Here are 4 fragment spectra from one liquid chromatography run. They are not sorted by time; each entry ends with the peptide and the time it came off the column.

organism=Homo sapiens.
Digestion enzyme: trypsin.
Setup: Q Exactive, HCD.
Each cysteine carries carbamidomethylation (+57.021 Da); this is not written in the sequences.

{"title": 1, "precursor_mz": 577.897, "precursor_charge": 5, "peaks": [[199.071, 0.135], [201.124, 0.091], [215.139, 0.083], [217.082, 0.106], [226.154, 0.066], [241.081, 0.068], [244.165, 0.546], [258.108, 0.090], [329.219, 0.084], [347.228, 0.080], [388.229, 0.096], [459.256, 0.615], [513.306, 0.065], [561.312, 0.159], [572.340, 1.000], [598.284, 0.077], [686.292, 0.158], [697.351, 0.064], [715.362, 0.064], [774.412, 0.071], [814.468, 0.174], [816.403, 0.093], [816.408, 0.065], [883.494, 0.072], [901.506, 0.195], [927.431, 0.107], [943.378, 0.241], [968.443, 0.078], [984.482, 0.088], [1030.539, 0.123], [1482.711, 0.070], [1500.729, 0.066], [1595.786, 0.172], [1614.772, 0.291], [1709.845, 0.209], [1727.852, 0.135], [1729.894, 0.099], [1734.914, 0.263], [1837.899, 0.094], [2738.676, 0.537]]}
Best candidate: SLKSPSDTLDGRNENLQESEILSQPK 99%
Annotation:
  199.071 int DT-H2O
  201.124 b2+
  215.139 int TL
  217.082 int DT
  226.154 y2-H2O+
  244.165 y2+
  258.108 int QE
  329.219 b3+
  459.256 y4+
  513.306 b5+
  572.340 y5+
  697.351 b7-H2O+
  715.362 b7+
  814.468 y7+
  816.408 b8+
  883.494 y8-H2O+
  901.506 y8+
  1030.539 y9+
  1482.711 b14-H2O+
  1500.729 b14+
  1614.772 b15+
  1709.845 b16-H2O+
  1727.852 b16+
  1837.899 b17-H2O+
Recorded at 25.8 min

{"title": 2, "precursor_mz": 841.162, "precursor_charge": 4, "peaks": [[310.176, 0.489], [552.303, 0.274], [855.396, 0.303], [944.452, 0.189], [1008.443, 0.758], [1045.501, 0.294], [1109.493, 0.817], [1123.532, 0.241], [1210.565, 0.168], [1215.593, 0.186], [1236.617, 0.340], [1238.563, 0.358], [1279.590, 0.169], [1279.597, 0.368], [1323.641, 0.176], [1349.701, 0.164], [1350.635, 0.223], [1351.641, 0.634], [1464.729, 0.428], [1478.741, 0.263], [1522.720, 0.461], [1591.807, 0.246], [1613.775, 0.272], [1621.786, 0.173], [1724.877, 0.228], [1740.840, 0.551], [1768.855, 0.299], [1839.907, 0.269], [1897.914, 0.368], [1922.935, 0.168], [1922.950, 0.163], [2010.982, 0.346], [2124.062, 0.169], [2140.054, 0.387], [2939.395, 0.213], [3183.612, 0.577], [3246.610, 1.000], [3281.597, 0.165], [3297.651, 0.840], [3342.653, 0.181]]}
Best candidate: DPNEKRDHM[Oxidation]VLLEFVTAAGITHGM[Oxidation]DELYK 95%
Annotation:
  310.176 y2+
  552.303 y4+
  855.396 b7+
  944.452 y8-CH4SO+
  1008.443 y8+
  1045.501 y9-CH4SO+
  1109.493 y9+
  1210.565 a10+
  1215.593 y11-CH4SO+
  1238.563 b10+
  1279.597 y11+
  1323.641 a11+
  1350.635 y12+
  1351.641 b11+
  1464.729 b12+
  1522.720 y14+
  1621.786 y15+
  1740.840 b14+
  1768.855 y16+
  1839.907 b15+
  1897.914 y17+
  1922.950 b16-H2O+
  2010.982 y18+
  2124.062 y19+
  2140.054 b19+
  3246.610 y28+
Recorded at 34.3 min

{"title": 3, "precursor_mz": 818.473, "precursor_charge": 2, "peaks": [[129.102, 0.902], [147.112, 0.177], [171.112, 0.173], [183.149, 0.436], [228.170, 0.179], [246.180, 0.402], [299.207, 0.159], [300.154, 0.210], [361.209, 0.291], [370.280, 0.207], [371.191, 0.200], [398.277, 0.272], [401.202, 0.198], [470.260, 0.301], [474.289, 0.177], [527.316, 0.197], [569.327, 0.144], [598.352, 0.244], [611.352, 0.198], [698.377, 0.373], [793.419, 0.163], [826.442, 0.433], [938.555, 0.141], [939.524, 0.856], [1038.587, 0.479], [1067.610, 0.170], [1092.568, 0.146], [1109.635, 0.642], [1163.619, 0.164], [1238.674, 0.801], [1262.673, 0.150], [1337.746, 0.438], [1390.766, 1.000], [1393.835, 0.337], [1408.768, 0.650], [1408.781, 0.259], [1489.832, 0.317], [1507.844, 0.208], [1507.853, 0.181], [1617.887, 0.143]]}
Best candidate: KVAVEAVIQSHLDVK 99%
Annotation:
  129.102 y1-H2O+
  147.112 y1+
  171.112 int VA
  228.170 b2+
  246.180 y2+
  299.207 b3+
  300.154 int AVE
  361.209 y3+
  370.280 a4+
  371.191 int AVEA
  398.277 b4+
  470.260 y8++
  474.289 y4+
  527.316 b5+
  598.352 b6+
  611.352 y5+
  698.377 y6+
  826.442 y7+
  938.555 b9+
  939.524 y8+
  1038.587 y9+
  1109.635 y10+
  1238.674 y11+
  1337.746 y12+
  1390.766 b13+
  1408.781 y13+
  1489.832 b14+
  1507.844 y14+
Recorded at 28.6 min

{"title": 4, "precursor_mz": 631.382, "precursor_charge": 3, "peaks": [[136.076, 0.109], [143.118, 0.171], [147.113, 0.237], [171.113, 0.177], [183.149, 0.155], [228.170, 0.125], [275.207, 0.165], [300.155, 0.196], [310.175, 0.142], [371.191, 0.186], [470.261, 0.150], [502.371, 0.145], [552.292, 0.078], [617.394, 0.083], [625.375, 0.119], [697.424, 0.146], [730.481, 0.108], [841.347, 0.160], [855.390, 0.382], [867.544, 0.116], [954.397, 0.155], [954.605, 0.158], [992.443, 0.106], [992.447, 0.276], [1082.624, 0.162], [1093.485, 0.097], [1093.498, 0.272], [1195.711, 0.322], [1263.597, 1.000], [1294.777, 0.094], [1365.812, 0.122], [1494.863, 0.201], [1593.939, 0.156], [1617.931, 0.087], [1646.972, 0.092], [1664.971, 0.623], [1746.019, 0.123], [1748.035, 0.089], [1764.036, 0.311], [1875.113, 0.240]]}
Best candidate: KVAVEAVIQSHLDVKKK 99%
Annotation:
  143.118 int VA-CO
  147.113 y1+
  171.113 int VA
  228.170 b2+
  275.207 y2+
  300.155 int AVE
  371.191 int AVEA
  502.371 y4+
  617.394 y5+
  625.375 prec-H2O+++
  697.424 b7+
  730.481 y6+
  867.544 y7+
  1082.624 y9+
  1195.711 y10+
  1294.777 y11+
  1365.812 y12+
  1494.863 y13+
  1593.939 y14+
  1617.931 b15+
  1646.972 y15-H2O+
  1664.971 y15+
  1746.019 b16+
  1764.036 y16+
Recorded at 24.8 min